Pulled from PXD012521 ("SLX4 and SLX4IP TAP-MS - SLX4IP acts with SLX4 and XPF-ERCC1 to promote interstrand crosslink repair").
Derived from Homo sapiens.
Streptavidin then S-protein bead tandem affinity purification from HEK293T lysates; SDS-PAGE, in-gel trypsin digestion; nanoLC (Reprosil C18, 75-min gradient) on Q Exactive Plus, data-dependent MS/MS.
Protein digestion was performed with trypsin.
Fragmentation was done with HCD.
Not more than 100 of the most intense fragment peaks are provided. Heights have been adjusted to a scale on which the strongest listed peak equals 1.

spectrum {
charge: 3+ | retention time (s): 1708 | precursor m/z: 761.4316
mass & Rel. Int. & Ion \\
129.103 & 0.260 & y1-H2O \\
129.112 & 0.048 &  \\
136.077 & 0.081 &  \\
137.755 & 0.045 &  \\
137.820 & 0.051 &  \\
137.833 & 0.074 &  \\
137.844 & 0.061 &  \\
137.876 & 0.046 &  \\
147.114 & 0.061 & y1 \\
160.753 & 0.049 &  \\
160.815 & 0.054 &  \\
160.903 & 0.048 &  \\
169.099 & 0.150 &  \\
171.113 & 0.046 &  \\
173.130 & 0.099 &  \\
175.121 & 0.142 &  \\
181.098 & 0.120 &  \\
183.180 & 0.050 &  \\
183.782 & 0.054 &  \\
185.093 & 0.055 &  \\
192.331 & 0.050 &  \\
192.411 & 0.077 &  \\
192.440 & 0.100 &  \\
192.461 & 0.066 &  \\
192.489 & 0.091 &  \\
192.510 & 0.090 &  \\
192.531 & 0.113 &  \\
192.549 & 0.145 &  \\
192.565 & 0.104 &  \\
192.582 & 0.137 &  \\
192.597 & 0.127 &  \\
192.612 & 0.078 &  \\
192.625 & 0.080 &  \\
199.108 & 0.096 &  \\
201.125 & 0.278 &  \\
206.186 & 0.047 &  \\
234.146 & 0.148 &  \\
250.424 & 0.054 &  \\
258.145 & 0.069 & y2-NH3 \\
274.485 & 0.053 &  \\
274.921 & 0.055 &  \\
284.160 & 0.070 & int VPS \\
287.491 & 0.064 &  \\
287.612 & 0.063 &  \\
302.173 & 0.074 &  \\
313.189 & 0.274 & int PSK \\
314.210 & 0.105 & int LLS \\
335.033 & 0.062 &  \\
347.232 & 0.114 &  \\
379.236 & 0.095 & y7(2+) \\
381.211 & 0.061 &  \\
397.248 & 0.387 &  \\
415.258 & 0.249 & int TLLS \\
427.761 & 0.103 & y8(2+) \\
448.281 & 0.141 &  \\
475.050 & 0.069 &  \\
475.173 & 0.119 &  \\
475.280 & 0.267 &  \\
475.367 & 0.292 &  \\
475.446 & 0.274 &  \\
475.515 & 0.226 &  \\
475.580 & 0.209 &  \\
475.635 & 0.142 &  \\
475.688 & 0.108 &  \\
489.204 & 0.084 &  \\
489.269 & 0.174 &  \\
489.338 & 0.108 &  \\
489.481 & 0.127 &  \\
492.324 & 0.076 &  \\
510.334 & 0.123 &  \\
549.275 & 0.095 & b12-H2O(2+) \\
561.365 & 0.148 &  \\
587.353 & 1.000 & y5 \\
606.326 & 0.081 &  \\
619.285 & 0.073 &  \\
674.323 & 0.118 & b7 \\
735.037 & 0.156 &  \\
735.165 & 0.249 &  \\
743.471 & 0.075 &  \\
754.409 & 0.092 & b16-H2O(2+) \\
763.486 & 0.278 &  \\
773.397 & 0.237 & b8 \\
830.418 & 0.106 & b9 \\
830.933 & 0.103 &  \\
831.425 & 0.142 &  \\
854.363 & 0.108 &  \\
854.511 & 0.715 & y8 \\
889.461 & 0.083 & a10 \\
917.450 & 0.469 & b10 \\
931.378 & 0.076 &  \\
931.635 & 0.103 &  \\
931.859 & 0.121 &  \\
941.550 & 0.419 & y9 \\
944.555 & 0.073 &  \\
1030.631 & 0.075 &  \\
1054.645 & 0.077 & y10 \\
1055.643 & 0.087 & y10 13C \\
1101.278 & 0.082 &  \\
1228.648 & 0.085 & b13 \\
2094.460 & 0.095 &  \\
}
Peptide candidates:
- SRGGTSQVGSPTLLSPAVPSKQK (prob. 0.90)
Modified residues: none
Chemical formula: C97H168N30O33
Cleavages seen: 10 of 22
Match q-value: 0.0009
Protein match: Structure-specific endonuclease subunit SLX4 (SLX4, Q8IY92)
Species: Homo sapiens